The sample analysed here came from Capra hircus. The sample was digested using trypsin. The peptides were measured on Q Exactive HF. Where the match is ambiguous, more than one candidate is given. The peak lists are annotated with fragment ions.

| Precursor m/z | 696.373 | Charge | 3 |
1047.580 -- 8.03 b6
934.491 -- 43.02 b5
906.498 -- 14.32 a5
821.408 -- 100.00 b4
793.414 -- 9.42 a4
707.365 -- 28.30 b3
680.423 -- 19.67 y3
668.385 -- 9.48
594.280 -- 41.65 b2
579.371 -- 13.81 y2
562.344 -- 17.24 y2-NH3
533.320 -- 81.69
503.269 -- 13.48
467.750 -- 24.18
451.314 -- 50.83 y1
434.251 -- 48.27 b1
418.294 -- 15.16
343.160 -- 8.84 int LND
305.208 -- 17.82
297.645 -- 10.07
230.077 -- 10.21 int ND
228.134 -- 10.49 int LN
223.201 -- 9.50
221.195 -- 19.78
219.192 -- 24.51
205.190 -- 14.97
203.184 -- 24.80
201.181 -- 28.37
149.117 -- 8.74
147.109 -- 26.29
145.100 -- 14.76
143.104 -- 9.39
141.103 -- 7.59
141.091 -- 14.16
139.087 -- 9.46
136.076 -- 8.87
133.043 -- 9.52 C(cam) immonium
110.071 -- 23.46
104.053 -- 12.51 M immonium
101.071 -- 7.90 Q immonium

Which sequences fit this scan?
[iTRAQ8plex]-EC[Carbamidomethyl]LNLLNDMTQK[iTRAQ8plex] (high)

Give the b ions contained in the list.
b1, b2, b3, b4, b5 and b6.

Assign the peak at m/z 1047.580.
m/z 1047.580 = b6; the first 6 residues (ECLNLL), charge 1+.

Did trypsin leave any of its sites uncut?
The peptide contains none.